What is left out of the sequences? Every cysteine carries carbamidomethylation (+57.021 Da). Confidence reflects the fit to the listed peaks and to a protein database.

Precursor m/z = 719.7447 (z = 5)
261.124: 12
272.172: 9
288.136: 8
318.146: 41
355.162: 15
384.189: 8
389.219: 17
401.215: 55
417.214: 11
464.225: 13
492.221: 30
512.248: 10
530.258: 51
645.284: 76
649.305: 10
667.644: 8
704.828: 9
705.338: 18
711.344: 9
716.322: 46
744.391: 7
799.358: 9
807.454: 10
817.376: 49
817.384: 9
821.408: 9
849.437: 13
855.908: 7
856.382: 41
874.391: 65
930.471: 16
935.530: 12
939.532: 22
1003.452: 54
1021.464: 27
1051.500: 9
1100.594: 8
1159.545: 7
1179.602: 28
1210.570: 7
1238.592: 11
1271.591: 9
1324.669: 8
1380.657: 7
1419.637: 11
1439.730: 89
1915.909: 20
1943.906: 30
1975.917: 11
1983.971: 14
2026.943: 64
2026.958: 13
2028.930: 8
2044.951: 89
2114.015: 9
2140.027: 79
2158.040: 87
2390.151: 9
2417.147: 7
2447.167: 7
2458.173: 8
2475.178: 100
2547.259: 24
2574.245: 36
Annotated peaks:
2475.178	b22
2044.951	b18
2158.040	b19
2140.027	b19-H2O
645.284	y5
874.391	y8
2026.943	b18-H2O
401.215	y3
1003.452	y9-H2O
530.258	y4
817.376	y7
716.322	y6
856.382	y8-H2O
318.146	PYG internal
2574.245	b23
492.221	b4
1943.906	b17
1021.464	y9
1915.909	a17
930.471	b8
355.162	b3
464.225	a4
261.124	PY internal
417.214	PYGV internal
512.248	y4-H2O
704.828	b12 2+
817.384	b7
1271.591	b11
384.189	y3-NH3
1159.545	y11-H2O
1380.657	b25-H2O 2+
2447.167	a22
Candidates, best first:
* PEQHPLDLPEDHPFGPHTLPYGVFGTADEPER, 99%
Modified residues: none; Chemical formula: C163H232N42O51; Mass error: +0.5 ppm; Backbone bonds with an ion: 17 of 31; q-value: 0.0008; Organism: Streptomyces rimosus; Precursor neutral mass: 3593.687 Da; Residues whose order the peaks leave open: P1-Q3, P5-D7, P9-D11, P13-H17, P20-G22, P30-R32

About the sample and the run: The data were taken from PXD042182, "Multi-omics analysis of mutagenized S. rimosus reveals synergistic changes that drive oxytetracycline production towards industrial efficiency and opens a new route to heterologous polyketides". The sample is from Streptomyces rimosus subsp. rimosus. Conditions of this sample: material: cells. Digestion of the proteins employed trypsin. Analysis was carried out on Q Exactive HF. Fragment m/z values are singly charged equivalents where a charge could be assigned, and as recorded otherwise.